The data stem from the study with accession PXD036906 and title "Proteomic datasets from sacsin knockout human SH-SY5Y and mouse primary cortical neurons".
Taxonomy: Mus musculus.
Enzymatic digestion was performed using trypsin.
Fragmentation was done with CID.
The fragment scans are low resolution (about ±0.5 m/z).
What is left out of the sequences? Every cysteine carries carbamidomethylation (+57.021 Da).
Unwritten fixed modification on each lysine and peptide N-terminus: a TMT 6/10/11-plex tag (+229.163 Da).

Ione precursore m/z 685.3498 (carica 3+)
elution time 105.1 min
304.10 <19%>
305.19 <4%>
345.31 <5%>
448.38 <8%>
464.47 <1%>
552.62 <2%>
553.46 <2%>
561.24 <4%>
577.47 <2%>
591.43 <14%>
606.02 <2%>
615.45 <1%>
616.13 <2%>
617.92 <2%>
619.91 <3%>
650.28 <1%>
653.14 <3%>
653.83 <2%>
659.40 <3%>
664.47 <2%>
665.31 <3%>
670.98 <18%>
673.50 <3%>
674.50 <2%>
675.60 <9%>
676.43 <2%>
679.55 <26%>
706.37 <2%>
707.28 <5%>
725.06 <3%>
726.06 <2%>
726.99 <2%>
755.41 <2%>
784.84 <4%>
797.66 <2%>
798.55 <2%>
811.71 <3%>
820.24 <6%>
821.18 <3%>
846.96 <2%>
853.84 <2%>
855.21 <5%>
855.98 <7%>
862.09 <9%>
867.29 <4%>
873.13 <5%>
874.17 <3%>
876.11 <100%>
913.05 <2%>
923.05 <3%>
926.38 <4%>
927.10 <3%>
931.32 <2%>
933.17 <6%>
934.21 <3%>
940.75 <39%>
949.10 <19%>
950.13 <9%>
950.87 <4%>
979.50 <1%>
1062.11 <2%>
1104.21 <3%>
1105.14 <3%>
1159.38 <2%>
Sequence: DNFTLIPEGVNGIEER and a sodium ion in place of a proton (+21.982 Da), position not fixed by the fragments
Posterior probability: 90%
Neutral mass: 2053.028 Da
Fragment annotation:
| m/z | ion |
|---|---|
| 304.10 | y2 |
| 561.24 | y10++ |
| 591.43 | b8++ |
| 619.91 | b9++ |
| 679.55 | prec-H2O+++ |
| 707.28 | b4 |
| 820.24 | b5 |
| 821.18 | b5 isotope |
| 876.11 | b14++ |
| 940.75 | b15++ |